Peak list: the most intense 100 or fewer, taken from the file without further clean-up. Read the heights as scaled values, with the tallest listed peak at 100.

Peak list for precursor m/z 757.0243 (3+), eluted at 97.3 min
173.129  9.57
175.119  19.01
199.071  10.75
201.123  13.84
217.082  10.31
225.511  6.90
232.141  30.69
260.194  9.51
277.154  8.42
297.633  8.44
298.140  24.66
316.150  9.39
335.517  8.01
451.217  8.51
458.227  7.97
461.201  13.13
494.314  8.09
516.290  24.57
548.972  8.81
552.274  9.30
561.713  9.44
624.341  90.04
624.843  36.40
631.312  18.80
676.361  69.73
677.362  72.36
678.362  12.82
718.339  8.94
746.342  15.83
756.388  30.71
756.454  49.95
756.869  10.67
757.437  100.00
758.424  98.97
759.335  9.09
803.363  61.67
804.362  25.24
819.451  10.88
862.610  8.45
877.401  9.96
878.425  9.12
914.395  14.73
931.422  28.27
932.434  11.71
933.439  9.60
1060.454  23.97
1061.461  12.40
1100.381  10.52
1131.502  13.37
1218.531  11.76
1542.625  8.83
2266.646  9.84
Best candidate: ESVYITVTGTSAEQGDDGQVGR
How sure: very strong, 99%
Modifications: none
Precursor mass error: +0.2 ppm
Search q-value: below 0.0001
Protein match: Probable S-adenosylmethionine synthase (mat, O67275)
Protein positions: 265-286
Organism: Aquifex aeolicus
Precursor neutral mass: 2268.051 Da
Ion assignments: 175.119: y(1)+; 232.141: y(2)+; 516.290: y(5)+; 631.312: y(6)+; 746.342: y(7)+; 803.363: y(8)+; 931.422: y(9)+; 1060.454: y(10)+; 1131.502: y(11)+; 1218.531: y(12)+; 217.082: b(2)+; 316.150: b(3)+; 914.395: y(9)-NH3+; 199.071: b(2)-H2O+; 298.140: b(3)-H2O+; 461.201: b(4)-H2O+; 173.129: internal TV-CO; 201.123: internal TV; 277.154: internal YI; 804.362: y(8)+ isotope; 1061.461: y(10)+ isotope

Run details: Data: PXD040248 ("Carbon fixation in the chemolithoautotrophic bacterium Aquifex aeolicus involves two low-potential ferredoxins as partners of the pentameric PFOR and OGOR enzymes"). The sample derives from Aquifex aeolicus. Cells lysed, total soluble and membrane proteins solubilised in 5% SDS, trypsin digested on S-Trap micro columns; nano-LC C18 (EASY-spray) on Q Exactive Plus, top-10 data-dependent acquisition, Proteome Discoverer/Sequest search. Proteins were digested with trypsin. Fragmentation mode: HCD.